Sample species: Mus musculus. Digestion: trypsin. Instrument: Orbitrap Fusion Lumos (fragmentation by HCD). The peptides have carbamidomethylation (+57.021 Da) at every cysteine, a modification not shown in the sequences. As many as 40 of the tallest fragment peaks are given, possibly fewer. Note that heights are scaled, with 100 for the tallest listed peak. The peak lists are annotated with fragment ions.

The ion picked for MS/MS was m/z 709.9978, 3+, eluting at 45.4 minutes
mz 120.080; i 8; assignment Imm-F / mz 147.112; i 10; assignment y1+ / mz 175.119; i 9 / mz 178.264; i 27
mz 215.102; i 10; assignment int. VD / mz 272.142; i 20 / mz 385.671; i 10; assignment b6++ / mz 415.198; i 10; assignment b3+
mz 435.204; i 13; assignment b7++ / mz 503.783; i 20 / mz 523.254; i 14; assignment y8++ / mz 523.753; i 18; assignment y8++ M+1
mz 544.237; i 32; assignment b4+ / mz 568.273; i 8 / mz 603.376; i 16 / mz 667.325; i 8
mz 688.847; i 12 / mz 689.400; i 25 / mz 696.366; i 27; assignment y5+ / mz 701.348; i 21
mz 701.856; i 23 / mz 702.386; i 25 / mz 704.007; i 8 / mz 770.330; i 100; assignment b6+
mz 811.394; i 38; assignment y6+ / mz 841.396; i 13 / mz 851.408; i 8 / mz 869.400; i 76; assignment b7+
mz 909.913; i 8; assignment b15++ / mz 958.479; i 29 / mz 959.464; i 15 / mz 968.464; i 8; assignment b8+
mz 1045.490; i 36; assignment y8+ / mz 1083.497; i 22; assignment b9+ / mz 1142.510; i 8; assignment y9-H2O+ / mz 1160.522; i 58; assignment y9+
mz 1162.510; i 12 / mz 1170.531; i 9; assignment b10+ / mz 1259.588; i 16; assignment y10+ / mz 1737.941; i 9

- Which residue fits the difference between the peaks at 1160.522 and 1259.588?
  The interval measures 99.066 and matches valine (V), residue mass 99.068.

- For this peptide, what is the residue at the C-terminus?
  Residue: lysine (K).

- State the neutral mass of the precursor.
  M = (m/z − 1.00728) × 3 = 2126.972 Da.

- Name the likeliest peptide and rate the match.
  - REEEPEVVDSFDTERYK (0.99)

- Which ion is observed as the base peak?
  For m/z 770.330, the assignment is b6+: the first 6 residues (REEEPE), charge 1+.

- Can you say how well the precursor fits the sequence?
  With a calculated m/z of 709.9992, the error comes to -1.9 ppm.

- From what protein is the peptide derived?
  Large ribosomal subunit protein mL55 (Mrpl55, Q9CZ83), residues 103 to 119.

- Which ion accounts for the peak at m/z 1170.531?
  The signal at m/z 1170.531 corresponds to b10+, namely the first 10 residues (REEEPEVVDS), charge 1+.